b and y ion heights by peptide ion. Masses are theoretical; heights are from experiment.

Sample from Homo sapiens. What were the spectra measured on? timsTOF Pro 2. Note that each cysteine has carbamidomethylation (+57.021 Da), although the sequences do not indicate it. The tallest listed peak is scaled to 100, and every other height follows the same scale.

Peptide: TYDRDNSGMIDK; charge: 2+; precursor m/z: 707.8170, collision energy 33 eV
262.14 ... 96 y2, 375.22 ... 88 y3
650.32 ... 89 y6, 651.27 ... 100 b5
764.36 ... 72 y7, 852.35 ... 58 b7
879.39 ... 63 y8, 909.37 ... 42 b8
1040.41 ... 42 b9, 1150.52 ... 65 y10
1153.49 ... 19 b10, 1268.52 ... 88 b11

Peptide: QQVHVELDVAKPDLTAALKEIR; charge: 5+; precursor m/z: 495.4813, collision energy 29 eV
247.13 ... 11 b4++, 365.23 ... 27 y6++
400.75 ... 40 y7++, 417.25 ... 66 y3
451.28 ... 54 y8++, 475.24 ... 29 b8++
493.25 ... 31 b4, 507.82 ... 24 y9++
545.34 ... 100 y4, 565.33 ... 35 y10++
592.32 ... 27 b5, 613.86 ... 59 y11++
658.42 ... 57 y5, 677.91 ... 22 y12++
713.42 ... 57 y13++, 721.36 ... 18 b6
729.46 ... 36 y6, 762.96 ... 9 y14++
800.50 ... 23 y7, 820.47 ... 10 y15++
834.45 ... 11 b7, 901.55 ... 32 y8
941.54 ... 4 y17++, 949.47 ... 11 b8
1014.63 ... 31 y9, 1048.54 ... 24 b9
1129.66 ... 25 y10, 1226.71 ... 10 y11

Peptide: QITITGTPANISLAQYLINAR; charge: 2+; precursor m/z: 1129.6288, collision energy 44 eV
360.20 ... 82 y3, 456.28 ... 75 b4
557.33 ... 31 b5, 586.37 ... 86 y5
614.35 ... 68 b6, 715.40 ... 32 b7
749.43 ... 100 y6, 877.49 ... 49 y7
948.53 ... 33 y8, 1148.64 ... 34 y10
1310.73 ... 24 b13, 1375.77 ... 23 y12
1543.86 ... 55 y14, 1672.89 ... 23 b16

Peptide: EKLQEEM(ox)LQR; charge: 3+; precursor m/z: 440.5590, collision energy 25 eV
208.63 ... 26 y3++, 250.15 ... 31 b4++
258.14 ... 22 b2, 282.15 ... 32 y4++
303.18 ... 59 y2, 314.67 ... 18 b5++
346.67 ... 22 y5++, 371.23 ... 21 b3
416.26 ... 82 y3, 499.29 ... 33 b4
531.77 ... 32 y8++, 563.30 ... 100 y4
595.81 ... 16 y9++, 628.33 ... 15 b5
692.34 ... 36 y5, 757.37 ... 17 b6
821.38 ... 34 y6, 904.41 ... 35 b7
949.44 ... 4 y7